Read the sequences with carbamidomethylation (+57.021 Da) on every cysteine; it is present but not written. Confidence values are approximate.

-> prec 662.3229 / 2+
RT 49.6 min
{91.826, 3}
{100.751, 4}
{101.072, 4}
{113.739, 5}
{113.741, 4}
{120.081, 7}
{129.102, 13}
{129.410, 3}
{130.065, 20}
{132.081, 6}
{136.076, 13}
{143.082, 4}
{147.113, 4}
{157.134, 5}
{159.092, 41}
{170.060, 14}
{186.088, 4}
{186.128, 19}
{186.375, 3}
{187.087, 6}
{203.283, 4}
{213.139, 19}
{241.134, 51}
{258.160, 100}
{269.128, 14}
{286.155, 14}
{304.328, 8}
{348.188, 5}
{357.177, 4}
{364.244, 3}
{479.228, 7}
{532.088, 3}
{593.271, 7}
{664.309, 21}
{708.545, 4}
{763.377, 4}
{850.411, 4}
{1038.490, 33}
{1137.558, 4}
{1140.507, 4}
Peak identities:
y1 147.113
y3 348.188
y4 479.228
y5 593.271
y6 664.309
y7 763.377
y8 850.411
y10 1038.490
y11 1137.558
b2 286.155
y1-H2O 129.102
a2 258.160
int. AN 186.088
immonium W 159.092
Putative peptide: WVSTSVANMNSK 99%
PTMs: none | Monoisotopic mass: 1322.6289 Da | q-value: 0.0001 | Stretches of unproven order: S3-T4, N10-S11

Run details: Enzyme used for proteolysis: trypsin. The mass spectrometer used for acquisition was Q Exactive.